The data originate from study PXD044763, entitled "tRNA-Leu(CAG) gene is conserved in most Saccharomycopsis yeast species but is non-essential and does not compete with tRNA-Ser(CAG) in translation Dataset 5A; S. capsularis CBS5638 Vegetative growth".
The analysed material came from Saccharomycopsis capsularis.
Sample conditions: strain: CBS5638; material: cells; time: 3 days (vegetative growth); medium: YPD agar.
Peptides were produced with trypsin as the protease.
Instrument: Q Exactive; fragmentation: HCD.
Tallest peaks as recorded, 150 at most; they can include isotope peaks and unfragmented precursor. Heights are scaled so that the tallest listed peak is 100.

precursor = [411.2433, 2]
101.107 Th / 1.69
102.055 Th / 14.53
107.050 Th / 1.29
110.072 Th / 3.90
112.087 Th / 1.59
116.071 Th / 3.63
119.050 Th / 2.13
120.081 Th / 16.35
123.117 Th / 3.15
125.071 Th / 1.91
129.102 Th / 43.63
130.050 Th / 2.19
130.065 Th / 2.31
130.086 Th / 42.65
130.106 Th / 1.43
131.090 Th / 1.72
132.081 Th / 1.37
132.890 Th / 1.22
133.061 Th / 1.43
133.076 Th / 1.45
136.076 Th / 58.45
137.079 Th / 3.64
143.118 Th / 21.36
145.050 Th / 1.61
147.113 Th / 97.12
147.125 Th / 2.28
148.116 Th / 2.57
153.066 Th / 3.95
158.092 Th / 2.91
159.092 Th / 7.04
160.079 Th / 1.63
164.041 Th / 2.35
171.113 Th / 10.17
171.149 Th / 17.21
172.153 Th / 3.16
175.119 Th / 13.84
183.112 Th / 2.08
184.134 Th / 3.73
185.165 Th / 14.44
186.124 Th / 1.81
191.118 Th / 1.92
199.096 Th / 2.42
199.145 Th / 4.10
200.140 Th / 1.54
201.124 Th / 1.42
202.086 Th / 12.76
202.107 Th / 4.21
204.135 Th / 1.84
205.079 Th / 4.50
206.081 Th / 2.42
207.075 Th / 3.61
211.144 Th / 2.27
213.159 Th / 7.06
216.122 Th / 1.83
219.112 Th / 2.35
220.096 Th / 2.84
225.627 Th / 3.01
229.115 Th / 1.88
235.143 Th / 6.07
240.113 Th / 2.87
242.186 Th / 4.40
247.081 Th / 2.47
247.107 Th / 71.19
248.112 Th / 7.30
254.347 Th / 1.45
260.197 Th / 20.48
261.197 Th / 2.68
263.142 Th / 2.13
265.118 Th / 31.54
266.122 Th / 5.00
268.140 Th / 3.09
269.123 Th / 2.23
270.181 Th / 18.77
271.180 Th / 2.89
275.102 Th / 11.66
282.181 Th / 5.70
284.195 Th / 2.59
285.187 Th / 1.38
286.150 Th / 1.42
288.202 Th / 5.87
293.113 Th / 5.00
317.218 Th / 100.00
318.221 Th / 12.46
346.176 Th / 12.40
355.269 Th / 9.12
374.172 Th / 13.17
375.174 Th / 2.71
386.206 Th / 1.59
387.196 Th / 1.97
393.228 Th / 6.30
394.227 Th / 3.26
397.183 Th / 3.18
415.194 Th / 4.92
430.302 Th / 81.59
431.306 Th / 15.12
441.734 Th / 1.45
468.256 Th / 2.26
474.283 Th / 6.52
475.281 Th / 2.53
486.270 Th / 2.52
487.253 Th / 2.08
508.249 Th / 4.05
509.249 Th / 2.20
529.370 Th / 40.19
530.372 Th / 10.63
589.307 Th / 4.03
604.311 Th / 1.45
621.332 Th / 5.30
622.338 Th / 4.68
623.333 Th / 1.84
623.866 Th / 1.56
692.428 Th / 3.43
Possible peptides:
1) EYVLGLK (prob. 99%)
Modified residues: none; Calculated mass: 820.4695 Da; Matched intensity: 66%; Residues whose order the peaks leave open: none
Ion assignments:
mz,ion
317.218,y3
147.113,y1
430.302,y4
136.076,immonium Y
129.102,y1-18
130.086,y1-17
529.370,y5
265.118,a2
143.118,int(LG-28)
260.197,y2
270.181,int(VLG)
431.306,y4 isotope
102.055,a1
185.165,int(VL-28)
374.172,b3-18
318.221,y3 isotope
275.102,b2-18
530.372,y5 isotope
171.113,int(LG)
213.159,int(VL)
293.113,b2
266.122,a2 isotope
242.186,y2-18
137.079,immonium Y isotope
692.428,y6
375.174,b3-18 isotope
261.197,y2 isotope
284.195,int(LGL)
148.116,y1 isotope
487.253,b4-18
131.090,y1-17 isotope
101.107,immonium K